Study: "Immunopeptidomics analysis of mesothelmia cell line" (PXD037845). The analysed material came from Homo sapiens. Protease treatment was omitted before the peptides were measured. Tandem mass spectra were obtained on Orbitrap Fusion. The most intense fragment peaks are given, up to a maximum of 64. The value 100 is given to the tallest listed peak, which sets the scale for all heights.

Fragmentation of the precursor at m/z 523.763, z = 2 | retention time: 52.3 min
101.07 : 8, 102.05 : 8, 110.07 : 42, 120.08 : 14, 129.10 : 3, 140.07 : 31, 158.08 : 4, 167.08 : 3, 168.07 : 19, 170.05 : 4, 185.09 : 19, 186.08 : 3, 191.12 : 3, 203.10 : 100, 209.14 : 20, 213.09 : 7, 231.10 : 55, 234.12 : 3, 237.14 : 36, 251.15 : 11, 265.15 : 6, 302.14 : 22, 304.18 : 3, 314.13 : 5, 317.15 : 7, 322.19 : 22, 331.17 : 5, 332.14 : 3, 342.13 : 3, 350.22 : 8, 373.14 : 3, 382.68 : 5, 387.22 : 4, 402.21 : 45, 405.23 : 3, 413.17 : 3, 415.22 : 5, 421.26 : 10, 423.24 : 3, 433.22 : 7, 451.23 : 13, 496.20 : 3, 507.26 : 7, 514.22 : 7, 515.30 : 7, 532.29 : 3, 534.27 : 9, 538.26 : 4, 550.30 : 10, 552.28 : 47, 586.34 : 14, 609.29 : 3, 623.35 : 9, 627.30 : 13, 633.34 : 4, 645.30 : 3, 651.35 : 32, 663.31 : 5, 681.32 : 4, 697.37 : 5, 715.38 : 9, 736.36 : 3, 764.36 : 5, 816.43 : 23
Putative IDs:
- TETEAIHVF | very high
Monoisotopic mass: 1045.5080 Da | Share of listed intensity explained: 64%
Peak assignments: Imm-E = 102.05, Imm-H = 110.07, Imm-F = 120.08, a2 = 203.10, int(HV-CO) = 209.14, b2-H2O = 213.09, b2 = 231.10, int(HV) = 237.14, int(IH) = 251.15, y2 = 265.15, int(TEA) = 302.14, b3-H2O = 314.13, int(AIH) = 322.19, b3 = 332.14, int(IHV) = 350.22, b7-H2O²⁺ = 382.68, y3 = 402.21, int(TEAI) = 415.22, int(AIHV) = 421.26, int(EAIH) = 451.23, b5-H2O = 514.22, y4 = 515.30, y5 = 586.34, b6-H2O = 627.30, y6-H2O = 697.37, y6 = 715.38, b7-H2O = 764.36, y7 = 816.43